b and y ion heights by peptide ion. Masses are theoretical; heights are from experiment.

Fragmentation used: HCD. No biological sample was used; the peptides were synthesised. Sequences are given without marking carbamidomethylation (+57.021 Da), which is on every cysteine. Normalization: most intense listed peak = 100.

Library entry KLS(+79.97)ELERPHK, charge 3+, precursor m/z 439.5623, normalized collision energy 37
147.113 100 y1
242.186 48 b2
284.172 31 y2
381.224 48 y3
390.230 28 y6²⁺
666.368 72 y5
779.452 55 y6
908.495 14 y7

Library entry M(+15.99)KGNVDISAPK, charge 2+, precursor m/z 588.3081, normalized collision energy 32
147.113 12 y1
244.166 100 y2
276.138 21 b2
315.203 14 y3
331.152 1 b6²⁺
333.159 5 b3
402.235 18 y4
431.210 1 b8²⁺
447.202 4 b4
514.790 12 y10²⁺
515.319 20 y5
546.270 6 b5
630.346 17 y6
661.297 10 b6
729.414 9 y7
774.381 4 b7
843.457 13 y8
861.413 3 b8
900.479 67 y9
932.451 13 b9
1028.573 6 y10

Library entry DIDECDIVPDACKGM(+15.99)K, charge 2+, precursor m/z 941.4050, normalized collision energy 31
147.113 3 y1
229.118 10 b2
344.145 12 b3
351.170 4 y3
473.188 11 b4
479.265 5 y4
633.218 15 b5
639.295 2 y5
705.315 2 y12²⁺
710.332 13 y6
748.245 31 b6
769.836 6 y13²⁺
825.359 1 y7
861.329 16 b7
922.412 100 y8
960.398 8 b8
1021.481 26 y9
1134.565 6 y10
1249.592 7 y11
1409.622 3 y12

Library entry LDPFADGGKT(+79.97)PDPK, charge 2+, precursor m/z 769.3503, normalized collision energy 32
147.113 7 y1
229.118 5 b2
244.166 100 y2
326.171 4 b3
456.245 19 y4
473.239 2 b4
544.277 5 b5
655.295 29 y12²⁺
659.304 2 b6
712.808 4 y13²⁺
773.346 2 b8
879.397 9 y8
901.441 5 b9
994.424 11 y9
1065.461 13 y10
1212.530 2 y11
1294.535 12 b12